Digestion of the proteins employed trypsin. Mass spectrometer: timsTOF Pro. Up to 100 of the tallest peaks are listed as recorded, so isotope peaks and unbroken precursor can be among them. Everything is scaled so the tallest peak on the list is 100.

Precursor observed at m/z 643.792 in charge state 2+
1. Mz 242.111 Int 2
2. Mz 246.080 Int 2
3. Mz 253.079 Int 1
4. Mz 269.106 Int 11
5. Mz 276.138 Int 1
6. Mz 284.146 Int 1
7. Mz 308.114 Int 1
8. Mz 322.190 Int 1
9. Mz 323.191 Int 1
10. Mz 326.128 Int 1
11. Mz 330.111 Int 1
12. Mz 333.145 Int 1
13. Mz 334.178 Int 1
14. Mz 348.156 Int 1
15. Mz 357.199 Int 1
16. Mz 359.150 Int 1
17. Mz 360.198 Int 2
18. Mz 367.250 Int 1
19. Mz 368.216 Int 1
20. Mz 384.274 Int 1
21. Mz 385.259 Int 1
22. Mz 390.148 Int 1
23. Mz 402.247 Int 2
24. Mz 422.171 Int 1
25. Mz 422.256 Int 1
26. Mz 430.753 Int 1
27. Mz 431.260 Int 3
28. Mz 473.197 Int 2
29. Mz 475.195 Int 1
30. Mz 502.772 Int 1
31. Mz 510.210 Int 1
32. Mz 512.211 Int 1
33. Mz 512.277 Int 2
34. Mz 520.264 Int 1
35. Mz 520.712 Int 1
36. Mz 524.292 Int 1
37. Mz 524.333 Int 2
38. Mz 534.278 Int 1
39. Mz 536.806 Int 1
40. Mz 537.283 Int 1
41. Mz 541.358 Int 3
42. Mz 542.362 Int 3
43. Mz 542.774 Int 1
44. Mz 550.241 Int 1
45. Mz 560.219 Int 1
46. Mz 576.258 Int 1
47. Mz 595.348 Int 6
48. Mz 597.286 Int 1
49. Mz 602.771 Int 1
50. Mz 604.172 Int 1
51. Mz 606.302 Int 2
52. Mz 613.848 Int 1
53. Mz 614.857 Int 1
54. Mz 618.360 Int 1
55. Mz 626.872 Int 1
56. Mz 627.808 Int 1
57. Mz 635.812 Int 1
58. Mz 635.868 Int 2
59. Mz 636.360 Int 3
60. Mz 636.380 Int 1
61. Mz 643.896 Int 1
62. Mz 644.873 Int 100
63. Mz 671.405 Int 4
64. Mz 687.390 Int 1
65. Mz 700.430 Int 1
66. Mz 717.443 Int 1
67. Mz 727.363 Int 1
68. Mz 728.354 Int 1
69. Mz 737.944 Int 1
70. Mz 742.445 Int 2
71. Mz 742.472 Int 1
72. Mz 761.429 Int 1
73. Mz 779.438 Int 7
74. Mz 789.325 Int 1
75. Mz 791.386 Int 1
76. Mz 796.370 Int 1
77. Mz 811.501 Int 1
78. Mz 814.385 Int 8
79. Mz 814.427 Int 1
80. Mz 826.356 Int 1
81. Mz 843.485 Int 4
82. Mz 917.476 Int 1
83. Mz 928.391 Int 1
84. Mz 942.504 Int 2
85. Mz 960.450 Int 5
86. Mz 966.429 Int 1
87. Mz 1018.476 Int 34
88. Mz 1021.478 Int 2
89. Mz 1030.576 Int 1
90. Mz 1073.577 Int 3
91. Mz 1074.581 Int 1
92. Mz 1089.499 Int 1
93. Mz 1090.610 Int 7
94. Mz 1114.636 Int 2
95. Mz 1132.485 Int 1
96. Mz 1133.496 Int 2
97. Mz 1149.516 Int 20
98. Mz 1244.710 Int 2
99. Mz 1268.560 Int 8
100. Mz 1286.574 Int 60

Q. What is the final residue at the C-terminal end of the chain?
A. R, arginine.

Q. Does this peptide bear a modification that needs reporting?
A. Nope.

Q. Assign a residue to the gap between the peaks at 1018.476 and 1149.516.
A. Here the gap is 131.040, a match for methionine (M) with its residue mass of 131.040.

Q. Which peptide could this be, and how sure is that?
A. HMGFSNYQFR (very high, 99%)

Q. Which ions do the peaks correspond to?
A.
mz,ion
269.106,b2+
308.114,b3-H2O+
322.190,y2+
326.128,b3+
473.197,b4+
512.211,FSNY internal
796.370,y6-H2O+
814.385,y6+
1018.476,y8+
1132.485,y9-NH3+
1149.516,y9+
1286.574,precursor+